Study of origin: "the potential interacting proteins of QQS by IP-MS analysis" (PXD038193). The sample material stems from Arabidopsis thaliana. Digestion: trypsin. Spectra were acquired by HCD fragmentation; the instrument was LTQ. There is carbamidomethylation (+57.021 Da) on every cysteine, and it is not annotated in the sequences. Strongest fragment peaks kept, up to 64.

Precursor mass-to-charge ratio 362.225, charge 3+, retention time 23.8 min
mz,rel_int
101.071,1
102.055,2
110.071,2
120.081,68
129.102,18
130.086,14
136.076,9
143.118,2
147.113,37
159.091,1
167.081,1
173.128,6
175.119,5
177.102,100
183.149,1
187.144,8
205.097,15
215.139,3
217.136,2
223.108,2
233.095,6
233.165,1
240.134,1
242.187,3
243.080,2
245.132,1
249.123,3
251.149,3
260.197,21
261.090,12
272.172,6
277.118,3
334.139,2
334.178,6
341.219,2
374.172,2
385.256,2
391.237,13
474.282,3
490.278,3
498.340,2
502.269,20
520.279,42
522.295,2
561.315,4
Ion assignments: 175.12 = y(1) +R | 272.17 = y(2) +P | 385.26 = y(3) +I | 498.34 = y(4) +L | 251.15 = b(2) +LH | 490.28 = b(5) +PAA | 110.07 = imm H
Putative peptide: LHPAAPLIPR
Estimated confidence: strong
Modifications: none | Theoretical neutral mass: 1083.6553 Da | Share of listed intensity explained: 5% | Bonds covered: 6 of 9 | Neutral mass: 1083.653 Da | Order not fixed by the main ion series: L1-H2, P3-A5